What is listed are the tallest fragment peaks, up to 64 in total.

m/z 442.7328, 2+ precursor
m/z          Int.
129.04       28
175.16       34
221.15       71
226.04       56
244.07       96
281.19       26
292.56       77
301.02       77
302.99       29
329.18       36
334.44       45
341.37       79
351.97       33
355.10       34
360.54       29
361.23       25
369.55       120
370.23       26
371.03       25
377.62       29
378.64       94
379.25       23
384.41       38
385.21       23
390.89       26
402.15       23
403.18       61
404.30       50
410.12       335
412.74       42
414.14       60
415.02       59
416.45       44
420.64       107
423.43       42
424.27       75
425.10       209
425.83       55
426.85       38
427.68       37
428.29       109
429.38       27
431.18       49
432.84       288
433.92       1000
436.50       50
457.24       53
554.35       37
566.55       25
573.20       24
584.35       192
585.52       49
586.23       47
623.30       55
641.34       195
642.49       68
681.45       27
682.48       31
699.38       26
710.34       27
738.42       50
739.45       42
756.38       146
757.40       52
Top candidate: GAGDRPSPK (prob. 99%)
Modifications: none; Chemical formula: C36H61N13O13; Theoretical neutral mass: 883.4512 Da; Precursor error: -0.1 ppm; Protein match: ATPase family AAA domain-containing protein 3A (Atad3a, Q925I1); Protein's organism: Mus musculus
Ion assignments:
433.92,precursor-H2O++
641.34,b7
584.35,y5
756.38,y7
428.29,y4
244.07,y2
378.64,y7++
301.02,b4
642.49,b7 isotope
623.30,b7-H2O
457.24,b5
757.40,y7 isotope
585.52,y5 isotope
554.35,b6
129.04,b2
429.38,y4 isotope
681.45,y6-H2O
699.38,y6

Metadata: This sample is of Mus musculus origin. The study identifies proteins that associate with PDZD8 in mouse Neuro2A cells. FLAG-PDZD8 complexes were purified from cells stably expressing FLAG-PDZD8 or an empty control vector and analysed by shotgun proteomics; peptides found in the control were subtracted from those in the FLAG-PDZD8 pull-down. Sample conditions: strain: Neuro2A; material: cells; extract: anti-FLAG immunoprecipitate, SDS-PAGE. The digestion used trypsin. Run on LTQ Orbitrap. Fragment m/z values are accurate only to about 0.5.